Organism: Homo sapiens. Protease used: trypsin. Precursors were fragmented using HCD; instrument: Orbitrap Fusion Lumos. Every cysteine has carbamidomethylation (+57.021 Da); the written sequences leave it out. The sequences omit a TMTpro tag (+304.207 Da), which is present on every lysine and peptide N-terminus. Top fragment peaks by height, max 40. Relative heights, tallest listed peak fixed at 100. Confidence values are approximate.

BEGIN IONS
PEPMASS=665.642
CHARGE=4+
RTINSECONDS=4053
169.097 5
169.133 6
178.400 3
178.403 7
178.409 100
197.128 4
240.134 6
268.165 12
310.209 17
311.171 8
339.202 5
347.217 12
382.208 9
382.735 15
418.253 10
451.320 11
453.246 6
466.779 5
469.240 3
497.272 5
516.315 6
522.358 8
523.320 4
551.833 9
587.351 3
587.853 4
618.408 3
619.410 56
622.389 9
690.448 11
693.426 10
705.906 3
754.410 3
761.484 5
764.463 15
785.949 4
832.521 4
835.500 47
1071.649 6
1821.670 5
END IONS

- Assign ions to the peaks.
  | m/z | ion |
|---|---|
| 451.320 | y1 +K |
| 522.358 | y2 +A |
| 619.410 | y3 +P |
| 310.209 | y3++ |
| 690.448 | y4 +A |
| 761.484 | y5 +A |
| 832.521 | y6 +A |
| 1071.649 | y9 +PAA |
| 523.320 | b2 +AF |
| 622.389 | b3 +V |
| 693.426 | b4 +A |
| 764.463 | b5 +A |
| 835.500 | b6 +A |
| 169.097 | internal AP |
| 169.133 | internal PV-CO |
| 197.128 | internal PV |
| 240.134 | internal AAP |
| 268.165 | internal APV |
| 311.171 | internal AAAP |
| 339.202 | internal AAPV |
| 382.208 | internal PAAAA |
| 453.246 | internal PAAAAA |

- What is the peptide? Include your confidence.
  AFVAAAPVAAATTAAPAAAAAPAK (0.99)

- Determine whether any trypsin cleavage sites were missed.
  None.